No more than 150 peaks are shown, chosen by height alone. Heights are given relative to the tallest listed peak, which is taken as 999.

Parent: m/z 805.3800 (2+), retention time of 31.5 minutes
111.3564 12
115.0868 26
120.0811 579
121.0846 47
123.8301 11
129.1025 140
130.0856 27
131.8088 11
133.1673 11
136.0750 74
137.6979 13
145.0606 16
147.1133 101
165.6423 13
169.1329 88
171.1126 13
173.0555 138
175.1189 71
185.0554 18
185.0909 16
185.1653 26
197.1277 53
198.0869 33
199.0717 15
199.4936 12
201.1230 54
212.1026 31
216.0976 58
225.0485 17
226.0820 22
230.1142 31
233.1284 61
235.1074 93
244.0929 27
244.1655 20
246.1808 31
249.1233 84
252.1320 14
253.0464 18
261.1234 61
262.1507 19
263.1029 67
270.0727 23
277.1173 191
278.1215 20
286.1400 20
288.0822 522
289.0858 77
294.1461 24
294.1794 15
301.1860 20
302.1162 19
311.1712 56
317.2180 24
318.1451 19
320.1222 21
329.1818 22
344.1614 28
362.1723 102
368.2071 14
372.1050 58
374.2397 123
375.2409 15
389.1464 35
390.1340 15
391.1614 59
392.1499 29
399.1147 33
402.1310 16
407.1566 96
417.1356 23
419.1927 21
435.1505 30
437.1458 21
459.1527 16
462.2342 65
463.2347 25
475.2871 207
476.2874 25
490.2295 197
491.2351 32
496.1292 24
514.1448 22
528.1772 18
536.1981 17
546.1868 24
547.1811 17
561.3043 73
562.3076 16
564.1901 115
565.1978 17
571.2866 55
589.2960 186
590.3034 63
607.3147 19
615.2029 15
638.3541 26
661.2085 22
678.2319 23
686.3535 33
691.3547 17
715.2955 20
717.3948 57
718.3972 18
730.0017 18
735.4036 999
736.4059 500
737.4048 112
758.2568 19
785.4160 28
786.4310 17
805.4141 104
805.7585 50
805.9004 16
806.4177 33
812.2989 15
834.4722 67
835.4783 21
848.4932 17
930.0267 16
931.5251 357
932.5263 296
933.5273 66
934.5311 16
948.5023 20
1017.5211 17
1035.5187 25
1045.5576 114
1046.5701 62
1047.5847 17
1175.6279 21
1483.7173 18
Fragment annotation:
m/z 147.11: y1 +K
m/z 246.18: y2 +V
m/z 317.22: y3 +A
m/z 374.24: y4 +G
m/z 475.29: y5 +T
m/z 638.35: y6 +Y
m/z 735.40: y7 +P
m/z 368.21: y7++
m/z 834.47: y8 +V
m/z 931.53: y9 +P
m/z 1045.56: y10 +N
m/z 173.06: b2 +DG
m/z 288.08: b3 +D
m/z 435.15: b4 +F
m/z 564.19: b5 +E
m/z 678.23: b6 +N
m/z 129.10: y1-H2O
m/z 130.09: y1-NH3
m/z 717.39: y7-H2O
m/z 270.07: b3-H2O
m/z 417.14: b4-H2O
m/z 546.19: b5-H2O
m/z 661.21: b6-NH3
m/z 758.26: b7-NH3
m/z 145.06: a2
m/z 407.16: a4
m/z 536.20: a5
m/z 169.13: internal-PV-CO
m/z 171.11: internal-AV
m/z 197.13: internal-PV
m/z 212.10: internal-NP
m/z 216.10: internal-EN-CO
m/z 226.08: internal-EN-H2O
m/z 230.11: internal-TGA
m/z 233.13: internal-PY-CO
m/z 235.11: internal-DF-CO
m/z 244.09: internal-EN
m/z 249.12: internal-FE-CO
m/z 261.12: internal-PY
m/z 263.10: internal-DF
m/z 277.12: internal-FE
m/z 294.18: internal-PVP
m/z 311.17: internal-NPV
m/z 320.12: internal-GDF
m/z 329.18: internal-TGAV
m/z 344.16: internal-PYT-H2O
m/z 362.17: internal-PYT
m/z 391.16: internal-FEN
m/z 419.19: internal-PYTG
m/z 490.23: internal-PYTGA
m/z 589.30: internal-PYTGAV
m/z 120.08: imm. F
m/z 136.08: imm. Y
m/z 121.08: imm. F isotope
m/z 278.12: internal-FE isotope
m/z 289.09: b3 isotope
m/z 375.24: y4 isotope
m/z 476.29: y5 isotope
m/z 491.24: internal-PYTGA isotope
m/z 565.20: b5 isotope
m/z 590.30: internal-PYTGAV isotope
m/z 718.40: y7-H2O isotope
m/z 736.41: y7 isotope
m/z 737.40: y7 2nd isotope
m/z 835.48: y8 isotope
m/z 932.53: y9 isotope
m/z 933.53: y9 2nd isotope
m/z 934.53: y9 3rd isotope
m/z 1046.57: y10 isotope
Leading candidate: DGDFENPVPYTGAVK as its M+1 isotope [strong, 90%]
Mods: none; Elemental formula: C72H105N17O25; Calculated monoisotopic mass: 1607.7468 Da; Share of listed intensity explained: 81%; Backbone bonds with an ion: 13 of 14; Protein: Endoplasmic reticulum resident protein 29 (ERP29, P30040); Measured neutral mass: 1608.745 Da (M+1 peak)

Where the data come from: The sample was taken from Homo sapiens. Conditions of this sample: material: lung tissue; clinical group: adjacent non-tumor lung; method: label-free LC-MS/MS, Q Exactive, basic reversed-phase fractionation; fraction: bRPLC fraction 06. Peptides were generated by digestion with trypsin. Dissociation method: HCD.